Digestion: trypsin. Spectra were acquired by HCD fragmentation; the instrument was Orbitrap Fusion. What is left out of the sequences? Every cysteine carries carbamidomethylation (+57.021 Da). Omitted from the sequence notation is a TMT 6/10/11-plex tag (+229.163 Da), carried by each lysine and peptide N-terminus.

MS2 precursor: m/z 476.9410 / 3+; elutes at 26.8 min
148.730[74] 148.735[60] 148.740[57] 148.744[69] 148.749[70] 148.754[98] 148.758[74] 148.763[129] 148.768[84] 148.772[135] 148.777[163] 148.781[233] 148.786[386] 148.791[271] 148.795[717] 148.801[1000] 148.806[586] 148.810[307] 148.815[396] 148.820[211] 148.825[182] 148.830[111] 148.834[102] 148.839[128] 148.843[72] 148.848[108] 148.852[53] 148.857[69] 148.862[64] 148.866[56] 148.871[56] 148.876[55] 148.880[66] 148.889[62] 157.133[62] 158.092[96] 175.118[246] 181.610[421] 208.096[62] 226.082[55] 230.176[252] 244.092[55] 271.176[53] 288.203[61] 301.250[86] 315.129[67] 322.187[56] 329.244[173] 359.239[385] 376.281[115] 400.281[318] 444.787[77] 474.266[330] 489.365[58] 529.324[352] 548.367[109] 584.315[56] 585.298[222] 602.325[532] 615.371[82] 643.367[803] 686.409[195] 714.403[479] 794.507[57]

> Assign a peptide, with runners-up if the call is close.
VAENALQDALR
Match confidence: high, 99%

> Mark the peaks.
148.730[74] [unassigned] 148.735[60] [unassigned] 148.740[57] [unassigned] 148.744[69] [unassigned] 148.749[70] [unassigned] 148.754[98] [unassigned] 148.758[74] [unassigned] 148.763[129] [unassigned] 148.768[84] [unassigned] 148.772[135] [unassigned] 148.777[163] [unassigned] 148.781[233] [unassigned] 148.786[386] [unassigned] 148.791[271] [unassigned] 148.795[717] [unassigned] 148.801[1000] [unassigned] 148.806[586] [unassigned] 148.810[307] [unassigned] 148.815[396] [unassigned] 148.820[211] [unassigned] 148.825[182] [unassigned] 148.830[111] [unassigned] 148.834[102] [unassigned] 148.839[128] [unassigned] 148.843[72] [unassigned] 148.848[108] [unassigned] 148.852[53] [unassigned] 148.857[69] [unassigned] 148.862[64] [unassigned] 148.866[56] [unassigned] 148.871[56] [unassigned] 148.876[55] [unassigned] 148.880[66] [unassigned] 148.889[62] [unassigned] 157.133[62] [unassigned] 158.092[96] [y1-NH3] 175.118[246] [y1] 181.610[421] [unassigned] 208.096[62] [unassigned] 226.082[55] [unassigned] 230.176[252] [unassigned] 244.092[55] [unassigned] 271.176[53] [y2-NH3] 288.203[61] [y2] 301.250[86] [a1] 315.129[67] [internal AEN] 322.187[56] [unassigned] 329.244[173] [b1] 359.239[385] [y3] 376.281[115] [unassigned] 400.281[318] [b2] 444.787[77] [unassigned] 474.266[330] [y4] 489.365[58] [unassigned] 529.324[352] [b3] 548.367[109] [unassigned] 584.315[56] [y5-H2O] 585.298[222] [y5-NH3] 602.325[532] [y5] 615.371[82] [a4] 643.367[803] [b4] 686.409[195] [a5] 714.403[479] [b5] 794.507[57] [unassigned]

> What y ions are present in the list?
y1, y2, y3, y4 and y5.

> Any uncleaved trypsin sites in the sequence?
No missed sites.